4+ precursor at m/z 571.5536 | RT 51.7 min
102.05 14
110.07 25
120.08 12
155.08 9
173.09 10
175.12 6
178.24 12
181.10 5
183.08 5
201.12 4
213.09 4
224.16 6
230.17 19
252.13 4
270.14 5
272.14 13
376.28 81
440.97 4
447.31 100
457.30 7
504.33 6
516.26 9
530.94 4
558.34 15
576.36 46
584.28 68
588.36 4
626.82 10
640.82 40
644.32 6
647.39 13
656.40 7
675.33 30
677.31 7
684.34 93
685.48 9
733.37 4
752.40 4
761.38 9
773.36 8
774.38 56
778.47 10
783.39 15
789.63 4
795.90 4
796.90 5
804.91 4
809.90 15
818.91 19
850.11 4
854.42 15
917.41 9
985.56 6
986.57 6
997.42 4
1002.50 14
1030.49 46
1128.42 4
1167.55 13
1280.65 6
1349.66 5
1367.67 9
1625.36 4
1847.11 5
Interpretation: RDPFQESGLHLSPTAAEAK[TMT6plex] (99%)
Molecular formula: C97[13C]4H160N27[15N]O32 | Monoisotopic mass: 2282.1858 Da | Error: -0.2 ppm | Matched intensity: 84% | Cleavages seen: 14 of 18 | Species: Felis catus | Measured neutral mass: 2282.185 Da | Order not fixed by the main ion series: R1-D2, P3-F4, S7-G8, P13-T14
Annotation:
mz,ion
447.31,y2
684.34,b12^2
376.28,y1
584.28,b10^2
774.38,b14-H2O^2
1030.49,b9
576.36,y3
640.82,b11^2
675.33,b12-H2O^2
110.07,imm(H)
818.91,b15^2
230.17,tag ion
854.42,b16^2
783.39,b14^2
809.90,b15-H2O^2
558.34,y3-H2O
1002.50,a9
102.05,imm(E)
272.14,b2
1167.55,b10
647.39,y4
120.08,imm(F)
173.09,internal TA
155.08,internal TA-H2O
917.41,b8
1367.67,b12
516.26,b4
773.36,b6
224.16,y2^2
644.32,b5
1280.65,b11
1349.66,b12-H2O
270.14,internal PTA
252.13,internal PTA-H2O
213.09,internal DP
201.12,internal LS

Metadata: Material from Felis catus was analysed. Conditions of this sample: material: kidney medulla. Proteolysis was carried out with trypsin. The instrument was Orbitrap Fusion Lumos.